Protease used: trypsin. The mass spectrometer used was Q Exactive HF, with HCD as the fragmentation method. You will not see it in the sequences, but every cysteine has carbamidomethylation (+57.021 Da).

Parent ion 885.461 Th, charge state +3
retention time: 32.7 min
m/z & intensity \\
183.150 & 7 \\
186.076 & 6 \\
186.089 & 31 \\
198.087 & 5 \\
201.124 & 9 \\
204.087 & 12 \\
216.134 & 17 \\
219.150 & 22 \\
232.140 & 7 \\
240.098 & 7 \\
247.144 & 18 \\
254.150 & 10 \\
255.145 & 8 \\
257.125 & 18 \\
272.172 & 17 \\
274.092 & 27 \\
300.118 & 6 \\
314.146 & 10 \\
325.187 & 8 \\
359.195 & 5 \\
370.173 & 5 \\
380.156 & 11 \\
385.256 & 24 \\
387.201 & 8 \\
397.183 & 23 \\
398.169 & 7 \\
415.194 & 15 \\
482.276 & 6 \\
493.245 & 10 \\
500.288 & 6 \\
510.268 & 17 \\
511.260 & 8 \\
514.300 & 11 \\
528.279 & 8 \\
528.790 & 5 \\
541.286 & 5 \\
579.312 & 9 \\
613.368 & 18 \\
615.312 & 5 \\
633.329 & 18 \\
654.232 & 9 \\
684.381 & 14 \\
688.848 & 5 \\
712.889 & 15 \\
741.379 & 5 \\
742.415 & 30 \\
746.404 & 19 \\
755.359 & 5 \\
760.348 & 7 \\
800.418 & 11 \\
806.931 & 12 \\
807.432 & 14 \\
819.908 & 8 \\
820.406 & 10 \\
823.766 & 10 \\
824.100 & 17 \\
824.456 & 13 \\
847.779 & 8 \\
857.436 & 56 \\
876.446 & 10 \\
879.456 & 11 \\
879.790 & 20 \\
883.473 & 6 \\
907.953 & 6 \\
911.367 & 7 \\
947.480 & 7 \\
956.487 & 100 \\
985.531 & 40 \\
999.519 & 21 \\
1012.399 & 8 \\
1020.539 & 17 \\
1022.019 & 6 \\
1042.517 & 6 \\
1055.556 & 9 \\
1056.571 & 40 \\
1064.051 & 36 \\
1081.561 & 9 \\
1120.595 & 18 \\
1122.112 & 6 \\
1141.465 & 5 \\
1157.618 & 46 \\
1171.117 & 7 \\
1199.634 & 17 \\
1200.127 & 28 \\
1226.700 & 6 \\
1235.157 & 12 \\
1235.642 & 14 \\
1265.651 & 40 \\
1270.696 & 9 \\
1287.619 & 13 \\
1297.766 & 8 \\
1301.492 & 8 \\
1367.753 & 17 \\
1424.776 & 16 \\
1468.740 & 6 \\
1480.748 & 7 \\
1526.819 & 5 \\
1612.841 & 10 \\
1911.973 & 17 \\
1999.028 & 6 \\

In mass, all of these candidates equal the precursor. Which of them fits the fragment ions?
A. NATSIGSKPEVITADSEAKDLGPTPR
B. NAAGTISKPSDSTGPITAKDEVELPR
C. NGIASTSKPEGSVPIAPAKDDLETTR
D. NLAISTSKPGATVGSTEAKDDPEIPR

Answer: B

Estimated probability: 99%
Matched peaks:
| m/z | ion |
|---|---|
| 186.09 | b2 |
| 201.12 | int(IS) |
| 216.13 | int(SK) |
| 240.10 | b3-NH3 |
| 255.15 | y2-NH3 |
| 257.13 | b3 |
| 272.17 | y2 |
| 300.12 | int(PSD) |
| 314.15 | b4 |
| 359.20 | int(GTIS) |
| 385.26 | y3 |
| 387.20 | a5 |
| 397.18 | b5-H2O |
| 398.17 | b5-NH3 |
| 415.19 | b5 |
| 510.27 | b6-H2O |
| 514.30 | y4 |
| 528.28 | b6 |
| 528.79 | y9(2+) |
| 579.31 | y10(2+) |
| 613.37 | y5 |
| 615.31 | b7 |
| 684.38 | y12(2+) |
| 712.89 | y13(2+) |
| 742.42 | y6 |
| 806.93 | y15(2+) |
| 807.43 | y15(2+) isotope |
| 823.77 | y24(3+) |
| 824.10 | y24(3+) isotope |
| 857.44 | y7 |
| 879.46 | prec-H2O(3+) |
| 879.79 | prec-NH3(3+) |
| 907.95 | y17(2+) |
| 947.48 | y18-H2O(2+) |
| 956.49 | y18(2+) |
| 985.53 | y8 |
| 1020.54 | y19(2+) |
| 1042.52 | b11 |
| 1056.57 | y9 |
| 1064.05 | y20(2+) |
| 1120.60 | y21(2+) |
| 1157.62 | y10 |
| 1171.12 | y22(2+) |
| 1199.63 | y23(2+) |
| 1200.13 | y23(2+) isotope |
| 1235.16 | y24(2+) |
| 1270.70 | y11 |
| 1287.62 | b14 |
| 1367.75 | y12 |
| 1424.78 | y13 |
| 1911.97 | y18 |